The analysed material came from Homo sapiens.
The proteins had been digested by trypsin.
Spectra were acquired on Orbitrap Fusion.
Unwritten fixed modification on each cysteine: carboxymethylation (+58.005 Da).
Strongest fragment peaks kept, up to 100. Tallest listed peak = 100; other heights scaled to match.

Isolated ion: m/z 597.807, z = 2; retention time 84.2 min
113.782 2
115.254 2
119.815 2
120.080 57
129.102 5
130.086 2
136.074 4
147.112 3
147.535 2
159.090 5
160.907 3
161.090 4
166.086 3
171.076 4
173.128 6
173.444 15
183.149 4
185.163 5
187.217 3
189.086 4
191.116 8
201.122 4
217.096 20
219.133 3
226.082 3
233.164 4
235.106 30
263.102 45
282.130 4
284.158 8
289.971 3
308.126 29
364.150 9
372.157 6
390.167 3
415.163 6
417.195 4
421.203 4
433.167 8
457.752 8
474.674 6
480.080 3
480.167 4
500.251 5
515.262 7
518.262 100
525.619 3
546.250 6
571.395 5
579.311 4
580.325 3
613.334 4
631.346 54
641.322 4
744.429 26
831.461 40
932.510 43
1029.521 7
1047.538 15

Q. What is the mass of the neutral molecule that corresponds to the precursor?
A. Evaluating 2 × (m/z − 1.00728) gives 1193.599 Da.

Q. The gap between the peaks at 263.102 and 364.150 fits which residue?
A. The gap is 101.048, which matches threonine (T), residue mass 101.048.

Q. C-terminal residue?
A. K = lysine.

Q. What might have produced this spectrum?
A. FDTSILPICK 99%

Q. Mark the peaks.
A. 147.11 is y1, 308.13 is y2, 518.26 is y4, 631.35 is y5, 744.43 is y6, 831.46 is y7, 932.51 is y8, 1047.54 is y9, 263.10 is b2, 364.15 is b3, 129.10 is y1-H2O, 130.09 is y1-NH3, 500.25 is y4-H2O, 457.75 is y8-H2O^2, 1029.52 is y9-H2O, 515.26 is y9-H2O^2, 433.17 is b4-H2O, 546.25 is b5-H2O, 235.11 is a2, 161.09 is int TS-CO, 171.08 is int TS-H2O, 173.13 is int SI-CO, 189.09 is int TS, 201.12 is int SI, 372.16 is int PIC, 417.20 is int DTSI, 120.08 is immonium F

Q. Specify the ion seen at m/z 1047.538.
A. That peak, m/z 1047.538, is y9: the last 9 residues (DTSILPICK), charge 1+.

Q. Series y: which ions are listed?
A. y1, y2, y4, y5, y6, y7, y8 and y9.

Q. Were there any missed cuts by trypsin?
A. None present.

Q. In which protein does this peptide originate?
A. Testican-3 (SPOCK3, Q9BQ16), residues 241 to 250 (not unique: other genes encoding it, 1).